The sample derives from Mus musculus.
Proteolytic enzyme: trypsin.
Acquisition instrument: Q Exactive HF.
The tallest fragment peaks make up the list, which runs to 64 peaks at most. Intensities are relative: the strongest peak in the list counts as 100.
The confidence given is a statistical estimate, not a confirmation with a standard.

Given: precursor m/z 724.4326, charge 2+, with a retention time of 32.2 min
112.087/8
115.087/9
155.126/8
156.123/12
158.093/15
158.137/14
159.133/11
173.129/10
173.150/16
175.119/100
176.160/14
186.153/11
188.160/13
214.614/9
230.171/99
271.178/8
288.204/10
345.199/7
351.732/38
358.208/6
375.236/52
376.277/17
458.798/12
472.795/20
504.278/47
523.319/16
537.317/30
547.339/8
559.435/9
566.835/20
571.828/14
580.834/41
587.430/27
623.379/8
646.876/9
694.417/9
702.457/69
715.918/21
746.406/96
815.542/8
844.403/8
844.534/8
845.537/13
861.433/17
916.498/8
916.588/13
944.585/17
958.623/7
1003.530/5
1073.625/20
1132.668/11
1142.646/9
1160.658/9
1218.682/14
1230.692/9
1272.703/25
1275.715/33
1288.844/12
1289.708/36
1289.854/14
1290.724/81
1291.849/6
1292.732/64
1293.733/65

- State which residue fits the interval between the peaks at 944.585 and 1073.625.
  The step is 129.040; glutamate (E) has residue mass 129.043 and matches it.

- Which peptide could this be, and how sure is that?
  - (tmt)-K(tmt)DLEESIR 0.99

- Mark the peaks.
  175.12 [y1 +R], 288.20 [y2 +I], 375.24 [y3 +S], 504.28 [y4 +E], 746.41 [y6 +LE], 861.43 [y7 +D], 587.43 [b1 +(tmt)-K(tmt)], 702.46 [b2 +D], 815.54 [b3 +L], 944.59 [b4 +E], 472.80 [b4++], 1073.63 [b5 +E], 537.32 [b5++], 1160.66 [b6 +S], 580.83 [b6++], 158.09 [y1-NH3], 271.18 [y2-NH3], 358.21 [y3-NH3], 844.40 [y7-NH3], 1142.65 [b6-H2O], 571.83 [b6-H2O++], 559.44 [a1], 916.59 [a4], 1132.67 [a6], 715.92 [p-NH3++], 112.09 [R-NH3 immonium], 230.17 [whole tag]